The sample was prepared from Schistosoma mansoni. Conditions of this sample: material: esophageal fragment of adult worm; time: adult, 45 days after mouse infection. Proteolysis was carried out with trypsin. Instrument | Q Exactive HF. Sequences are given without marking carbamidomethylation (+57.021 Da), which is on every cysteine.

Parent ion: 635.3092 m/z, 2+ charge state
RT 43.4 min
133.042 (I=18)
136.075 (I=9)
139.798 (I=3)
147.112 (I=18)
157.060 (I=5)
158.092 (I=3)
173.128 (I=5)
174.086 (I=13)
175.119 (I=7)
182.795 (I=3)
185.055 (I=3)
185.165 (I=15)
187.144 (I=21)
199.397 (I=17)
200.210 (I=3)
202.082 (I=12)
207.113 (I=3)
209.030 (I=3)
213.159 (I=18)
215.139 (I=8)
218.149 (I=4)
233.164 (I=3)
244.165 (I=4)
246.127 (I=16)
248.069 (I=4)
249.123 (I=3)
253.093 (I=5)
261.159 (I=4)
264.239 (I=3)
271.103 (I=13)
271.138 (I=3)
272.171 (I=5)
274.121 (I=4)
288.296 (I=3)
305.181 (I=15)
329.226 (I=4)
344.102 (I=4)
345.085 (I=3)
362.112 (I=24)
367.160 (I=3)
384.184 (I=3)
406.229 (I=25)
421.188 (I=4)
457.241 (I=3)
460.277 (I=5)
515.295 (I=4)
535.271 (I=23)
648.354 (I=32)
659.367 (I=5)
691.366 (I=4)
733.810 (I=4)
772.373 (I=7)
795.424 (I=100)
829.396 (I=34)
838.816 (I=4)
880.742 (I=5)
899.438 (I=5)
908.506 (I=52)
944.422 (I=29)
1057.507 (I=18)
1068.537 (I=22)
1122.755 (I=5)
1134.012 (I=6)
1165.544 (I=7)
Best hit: NSCLFIETSAK
Est. probability: 99%
Chemical formula: C54H88N14O19S
Mass error: -2.6 ppm
Share of listed intensity explained: 56%
Backbone bonds with an ion: 9 of 10
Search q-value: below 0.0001
Measured neutral mass: 1268.604 Da
Annotation:
133.04	immonium C(cam)
147.11	y1
174.09	a2
185.06	b2-NH3
202.08	b2
218.15	y2
233.16	int. LF-CO
246.13	int. CL-CO
248.07	int. SC
261.16	int. LF
274.12	int. CL
305.18	y3
344.10	b3-H2O
345.09	b3-NH3
362.11	b3
406.23	y4
421.19	int. CLF
535.27	y5
648.35	y6
795.42	y7
908.51	y8
1068.54	y9
Further peaks fit a co-eluting peptide: VLIDGPCSGVPR/2 at m/z 635.33, with y1 175.12, b2 213.16, y2 272.17, y5 515.30, y7 772.37, y8 829.40, y9 944.42, y10 1057.51